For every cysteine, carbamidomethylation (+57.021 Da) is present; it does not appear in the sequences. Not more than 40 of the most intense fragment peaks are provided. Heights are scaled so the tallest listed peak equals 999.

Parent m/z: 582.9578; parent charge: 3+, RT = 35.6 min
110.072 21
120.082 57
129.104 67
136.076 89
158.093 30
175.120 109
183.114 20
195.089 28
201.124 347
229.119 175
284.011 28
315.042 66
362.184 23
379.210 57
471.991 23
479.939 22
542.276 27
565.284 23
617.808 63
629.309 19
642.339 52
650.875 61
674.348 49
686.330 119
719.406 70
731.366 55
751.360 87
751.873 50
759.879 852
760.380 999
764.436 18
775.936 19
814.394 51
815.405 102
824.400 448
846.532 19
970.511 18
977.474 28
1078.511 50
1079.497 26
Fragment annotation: 175.120: y1 +R, 379.210: y3 +GF, 542.276: y4 +Y, 629.309: y5 +S, 686.330: y6 +G, 814.394: y7 +Q, 1078.511: y9 +TY, 759.879: y13(2+), 229.119: b2 +(+42.01)-SV, 158.093: y1-17, 362.184: y3-17, 751.360: y13-17(2+), 201.124: a2, 120.082: imm. F, 136.076: imm. Y, 760.380: y13(2+)+i
Peptide: (+42.01)-SVPSQKTYQGSYGFR, confident
Modified residues: acetylation on the N-terminus
Chemical formula: C78H115N21O25
Calculated mass: 1745.8373 Da
Bond coverage: 8 of 14
Taxon: Homo sapiens

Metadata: The biological source of the sample is Homo sapiens. Method used for fragmentation: HCD.